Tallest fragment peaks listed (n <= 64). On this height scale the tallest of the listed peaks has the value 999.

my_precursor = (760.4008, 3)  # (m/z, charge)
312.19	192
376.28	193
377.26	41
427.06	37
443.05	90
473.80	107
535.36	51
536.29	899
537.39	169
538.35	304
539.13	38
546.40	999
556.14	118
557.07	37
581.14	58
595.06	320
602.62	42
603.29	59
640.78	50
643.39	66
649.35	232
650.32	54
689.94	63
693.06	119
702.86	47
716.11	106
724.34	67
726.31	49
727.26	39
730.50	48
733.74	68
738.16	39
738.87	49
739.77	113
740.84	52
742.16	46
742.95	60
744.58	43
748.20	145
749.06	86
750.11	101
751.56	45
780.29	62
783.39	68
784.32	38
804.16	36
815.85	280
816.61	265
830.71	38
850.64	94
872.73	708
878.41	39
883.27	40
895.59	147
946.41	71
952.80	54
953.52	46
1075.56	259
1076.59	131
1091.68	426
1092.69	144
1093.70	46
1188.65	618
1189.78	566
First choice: (tmt)-YK(ac)YGYEIPVDMLC(cam)K(tmt) [very high]
Modifications: a TMT 6/10/11-plex tag on the N-terminus, acetylation on K2, carbamidomethylation on C13 and a TMT 6/10/11-plex tag on K14 | Formula: C100[13C]8H165N19[15N]2O28S2 | Theoretical neutral mass: 2278.1783 Da | Precursor mass error: +1.0 ppm | Intensity explained: 73% | Bond coverage: 10 of 13 | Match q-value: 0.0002 | Organism: Homo sapiens | Precursor neutral mass: 2278.181 Da
Fragment annotation:
ion	m/z
y1	376.28
y1 13C	377.26
b5++	473.80
a2	535.36
y2	536.29
y2 13C	537.39
b6++	538.35
y7++	546.40
b7++	595.06
b8++	643.39
y3	649.35
y3 13C	650.32
b9++	693.06
b3	726.31
b4	783.39
b4 13C	784.32
b11++	815.85
b12++	872.73
y5-NH3	878.41
y5	895.59
b5	946.41
b6	1075.56
b6 13C	1076.59
y7	1091.68
y7 13C	1092.69
b7	1188.65
b7 13C	1189.78

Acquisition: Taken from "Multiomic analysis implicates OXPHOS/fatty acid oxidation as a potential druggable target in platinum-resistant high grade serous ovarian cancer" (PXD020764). Sample from Homo sapiens. Proteolytic enzyme: trypsin. Mass spectrometer: Orbitrap Fusion. Fragmentation method: CID. Fragment m/z values are accurate only to about 0.5.